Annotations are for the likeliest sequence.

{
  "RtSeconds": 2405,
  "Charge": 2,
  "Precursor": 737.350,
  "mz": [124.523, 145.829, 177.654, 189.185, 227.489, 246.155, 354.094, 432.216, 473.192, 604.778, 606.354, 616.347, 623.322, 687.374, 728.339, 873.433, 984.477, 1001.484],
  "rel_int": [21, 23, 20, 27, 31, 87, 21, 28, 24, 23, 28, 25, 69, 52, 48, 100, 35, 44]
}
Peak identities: 246.155 y2; 432.216 y4; 616.347 y6; 687.374 y7; 873.433 y9; 1001.484 y10; 473.192 b4; 984.477 y10-17; 728.339 prec-18^2
Sequence: QSEQQGEAALADAR 90%
Modified residues: none
Chemical formula: C58H96N20O25
Theoretical neutral mass: 1472.6855 Da
Matched intensity: 63%
Backbone bonds with an ion: 6 of 13
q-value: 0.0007
Observed mass: 1472.685 Da
Residues whose order the peaks leave open: Q1-Q4, G6-E7, A9-L10, A11-D12, A13-R14

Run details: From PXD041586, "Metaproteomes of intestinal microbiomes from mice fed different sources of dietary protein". Sample conditions: strain: C57BL/6J; material: feces; treatment: 20% casein protein diet. Peptides were produced with trypsin as the protease. How were the spectra acquired? On Q Exactive HF, using HCD.